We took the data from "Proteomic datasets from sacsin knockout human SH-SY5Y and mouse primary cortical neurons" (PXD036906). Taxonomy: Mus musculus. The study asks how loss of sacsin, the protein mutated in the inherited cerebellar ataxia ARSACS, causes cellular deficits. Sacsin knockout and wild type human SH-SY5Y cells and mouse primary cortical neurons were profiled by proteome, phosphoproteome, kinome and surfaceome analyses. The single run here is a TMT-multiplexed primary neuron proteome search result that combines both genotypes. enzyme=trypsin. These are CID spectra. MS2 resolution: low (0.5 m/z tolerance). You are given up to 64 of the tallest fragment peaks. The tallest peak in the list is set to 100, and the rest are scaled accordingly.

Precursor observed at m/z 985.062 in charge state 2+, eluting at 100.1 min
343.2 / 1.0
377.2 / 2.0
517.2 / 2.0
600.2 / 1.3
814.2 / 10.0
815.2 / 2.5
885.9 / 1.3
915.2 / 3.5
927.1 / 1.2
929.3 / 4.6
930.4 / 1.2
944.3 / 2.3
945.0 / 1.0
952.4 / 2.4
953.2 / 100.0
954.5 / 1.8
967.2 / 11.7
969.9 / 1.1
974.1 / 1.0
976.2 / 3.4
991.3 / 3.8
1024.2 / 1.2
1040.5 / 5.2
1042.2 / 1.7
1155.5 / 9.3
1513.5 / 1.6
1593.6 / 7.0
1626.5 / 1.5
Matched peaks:
517.2 y5
1040.5 y10
600.2 b4
929.3 b7
814.2 y8 or b6
1155.5 y11 or b9
930.4 b7 13C
Leading candidate: (+229.16)-LIGSVDDLLPSLPASSR
Est. probability: 0.99
Other contenders: nothing close
Mods: a TMT 6/10/11-plex tag on the N-terminus; Chemical formula: C84[13C]4H150N21[15N]O28; Monoisotopic mass: 1968.1094 Da; Explained intensity: 18%; Backbone bonds with an ion: 3 of 16; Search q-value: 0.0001; Protein's organism: Mus musculus